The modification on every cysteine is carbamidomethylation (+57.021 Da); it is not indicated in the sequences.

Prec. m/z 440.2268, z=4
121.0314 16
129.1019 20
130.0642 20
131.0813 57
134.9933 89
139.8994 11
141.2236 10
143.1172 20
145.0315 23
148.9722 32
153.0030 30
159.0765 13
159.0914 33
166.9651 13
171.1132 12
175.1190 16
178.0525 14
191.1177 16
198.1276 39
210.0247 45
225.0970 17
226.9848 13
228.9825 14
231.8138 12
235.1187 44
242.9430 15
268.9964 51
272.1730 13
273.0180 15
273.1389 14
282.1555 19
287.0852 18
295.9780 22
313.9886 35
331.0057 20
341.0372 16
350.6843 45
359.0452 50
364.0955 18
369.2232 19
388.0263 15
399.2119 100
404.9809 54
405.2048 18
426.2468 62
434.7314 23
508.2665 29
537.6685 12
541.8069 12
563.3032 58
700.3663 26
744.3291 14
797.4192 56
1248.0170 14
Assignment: SADWLGLFAPHHGPPR
Chance of being right: 0.99
PTMs: none | Molecular formula: C82H116N24O20 | Calculated mass: 1756.8798 Da | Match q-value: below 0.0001 | Protein: Acyl-coenzyme A diphosphatase NUDT19 (NUDT19, A8MXV4) | Order not shown by the fragments: S1-A2, D3-L7
Assigned peaks: 399.2119 y7^2; 426.2468 y4; 563.3032 y5; 131.0813 a2; 797.4192 y7; 350.6843 y6^2; 159.0914 W immonium; 508.2665 y9^2; 700.3663 y6; 434.7314 y8^2; 282.1555 y5^2; 369.2232 y3; 175.1190 y1; 272.1730 y2; 159.0765 b2

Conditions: Species listed for the study: Homo sapiens and Mus musculus. The sample was digested using trypsin. Analysis was carried out on Q Exactive.